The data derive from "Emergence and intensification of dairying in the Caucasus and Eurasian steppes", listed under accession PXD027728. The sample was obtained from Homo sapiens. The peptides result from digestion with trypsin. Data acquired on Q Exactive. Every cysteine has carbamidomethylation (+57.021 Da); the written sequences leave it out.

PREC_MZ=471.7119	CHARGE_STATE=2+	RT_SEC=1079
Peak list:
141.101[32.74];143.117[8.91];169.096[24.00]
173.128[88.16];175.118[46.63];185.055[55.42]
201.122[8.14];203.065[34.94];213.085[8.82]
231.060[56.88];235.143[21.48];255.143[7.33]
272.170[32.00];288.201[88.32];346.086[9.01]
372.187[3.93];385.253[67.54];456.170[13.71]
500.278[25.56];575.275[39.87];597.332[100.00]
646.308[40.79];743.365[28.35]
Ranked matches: {"DDN[Deamidated]PN[Deamidated]LPR": "98%"}
Error: +0.2 ppm
Backbone bonds with an ion: 6 of 7
Species: Homo sapiens
Neutral mass: 941.409 Da
Peak assignments: 175.118 is y1 +R, 272.170 is y2 +P, 385.253 is y3 +L, 500.278 is y4 +N[Deamidated], 597.332 is y5 +P, 231.060 is b2 +DD, 346.086 is b3 +N[Deamidated], 255.143 is y2-NH3, 203.065 is a2, 213.085 is internal-N[Deamidated]P